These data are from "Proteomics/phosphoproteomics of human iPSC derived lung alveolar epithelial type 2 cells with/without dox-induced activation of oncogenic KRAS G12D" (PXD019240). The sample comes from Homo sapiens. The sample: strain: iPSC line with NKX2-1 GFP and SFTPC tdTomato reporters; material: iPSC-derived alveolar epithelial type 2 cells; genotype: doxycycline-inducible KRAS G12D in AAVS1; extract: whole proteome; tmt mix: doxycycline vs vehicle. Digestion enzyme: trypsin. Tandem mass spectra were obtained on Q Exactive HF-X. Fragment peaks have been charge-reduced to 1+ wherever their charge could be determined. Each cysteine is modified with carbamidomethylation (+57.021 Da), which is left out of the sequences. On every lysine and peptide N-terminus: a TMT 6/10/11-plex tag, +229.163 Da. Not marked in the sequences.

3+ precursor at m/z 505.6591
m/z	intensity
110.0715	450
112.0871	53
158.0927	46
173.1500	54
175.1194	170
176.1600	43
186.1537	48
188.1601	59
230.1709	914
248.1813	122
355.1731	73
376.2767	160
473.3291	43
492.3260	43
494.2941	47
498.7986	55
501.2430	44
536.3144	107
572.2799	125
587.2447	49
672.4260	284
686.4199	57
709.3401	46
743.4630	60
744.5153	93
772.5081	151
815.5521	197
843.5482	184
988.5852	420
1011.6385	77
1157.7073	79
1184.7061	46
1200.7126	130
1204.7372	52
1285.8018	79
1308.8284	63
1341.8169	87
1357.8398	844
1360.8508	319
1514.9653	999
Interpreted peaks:
precursor 1514.9653
intact tag 230.1709
y4 672.4260
a4 815.5521
b4 843.5482
y1 376.2767
b3 772.5081
a3 744.5153
b6 1011.6385
y5 743.4630
Plausible peptides:
#1 GQKAPAQK, probability 90%
Modified residues: only the fixed ones; Matched intensity: 45%; Bond coverage: 4 of 7; Order not fixed by the main ion series: G1-K3, P5-A6